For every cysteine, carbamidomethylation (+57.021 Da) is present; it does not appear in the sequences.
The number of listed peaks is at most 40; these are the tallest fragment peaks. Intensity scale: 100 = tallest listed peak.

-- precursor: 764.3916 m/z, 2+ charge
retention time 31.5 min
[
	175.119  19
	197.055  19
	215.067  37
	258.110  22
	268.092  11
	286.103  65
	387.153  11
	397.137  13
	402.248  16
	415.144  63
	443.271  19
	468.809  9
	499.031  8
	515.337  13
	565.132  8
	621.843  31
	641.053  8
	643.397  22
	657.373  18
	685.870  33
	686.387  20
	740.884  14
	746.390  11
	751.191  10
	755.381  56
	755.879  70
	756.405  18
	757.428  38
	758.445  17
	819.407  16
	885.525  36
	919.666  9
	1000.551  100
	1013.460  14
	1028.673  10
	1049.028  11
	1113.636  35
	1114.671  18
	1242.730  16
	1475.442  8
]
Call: (ac)-DGAEIDKNQINIR, probability 0.99
Mods: acetylation on the N-terminus
Molecular formula: C63H106N20O24
Calculated monoisotopic mass: 1526.7689 Da
Error: -0.2 ppm
Explained intensity: 78%
Protein match: Myosin-binding protein C, slow-type (MYBPC1, Q00872)
Residues: 876-888
Protein's organism: Homo sapiens
Interpreted peaks: y1 (175.119); b2-H2O (197.055); b2 (215.067); a3 (258.110); b3-H2O (268.092); b3 (286.103); a4 (387.153); b4-H2O (397.137); y3 (402.248); b4 (415.144); y7(2+) (443.271); y4 (515.337); y10(2+) (621.843); y5 (643.397); y11(2+) (657.373); y12(2+) (685.870); p-H2O(2+) (755.381); p-NH3(2+) (755.879); y6 (757.428); y7 (885.525); y8 (1000.551); b9 (1013.460); y9 (1113.636)

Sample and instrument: Source species: Homo sapiens. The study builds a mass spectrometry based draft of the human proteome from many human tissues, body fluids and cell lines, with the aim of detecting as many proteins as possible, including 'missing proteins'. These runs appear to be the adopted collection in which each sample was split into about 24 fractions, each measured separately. Enzymatic digestion was performed using trypsin. The method of fragmentation was HCD.